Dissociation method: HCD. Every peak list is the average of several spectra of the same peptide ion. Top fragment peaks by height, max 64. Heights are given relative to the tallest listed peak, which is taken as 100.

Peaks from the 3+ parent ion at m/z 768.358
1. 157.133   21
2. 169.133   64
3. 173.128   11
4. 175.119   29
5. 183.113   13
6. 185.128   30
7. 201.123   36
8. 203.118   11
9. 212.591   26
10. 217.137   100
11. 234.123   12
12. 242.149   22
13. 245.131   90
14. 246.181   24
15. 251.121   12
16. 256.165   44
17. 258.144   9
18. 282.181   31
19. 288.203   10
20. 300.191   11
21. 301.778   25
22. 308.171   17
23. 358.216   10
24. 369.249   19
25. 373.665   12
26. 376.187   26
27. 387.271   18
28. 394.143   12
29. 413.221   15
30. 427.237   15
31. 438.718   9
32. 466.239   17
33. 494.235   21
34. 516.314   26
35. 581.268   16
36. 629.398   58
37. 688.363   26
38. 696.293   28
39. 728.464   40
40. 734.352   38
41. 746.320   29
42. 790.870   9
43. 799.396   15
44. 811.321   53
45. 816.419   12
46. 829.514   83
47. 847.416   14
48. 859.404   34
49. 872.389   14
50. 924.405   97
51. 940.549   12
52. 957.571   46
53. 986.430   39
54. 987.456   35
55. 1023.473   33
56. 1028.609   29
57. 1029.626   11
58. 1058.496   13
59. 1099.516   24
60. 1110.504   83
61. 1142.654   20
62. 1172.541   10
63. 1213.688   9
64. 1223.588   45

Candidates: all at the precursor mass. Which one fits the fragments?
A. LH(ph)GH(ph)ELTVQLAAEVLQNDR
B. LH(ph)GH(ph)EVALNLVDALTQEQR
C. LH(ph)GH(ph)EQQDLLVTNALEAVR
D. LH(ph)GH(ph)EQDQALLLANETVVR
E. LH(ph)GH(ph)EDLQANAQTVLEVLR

E, namely LH(ph)GH(ph)EDLQANAQTVLEVLR. How many b and y ions does each candidate match? 1 for A, 2 for B, 1 for C, 1 for D and 11 for E.

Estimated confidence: 0.99
Assignments:
y1: 175.119
y2: 288.203
y3: 387.271
y4: 516.314
y5: 629.398
y6: 728.464
y7: 829.514
y8-NH3: 940.549
y8: 957.571
y9: 1028.609
y9 iso1: 1029.626
y10: 1142.654
y11: 1213.688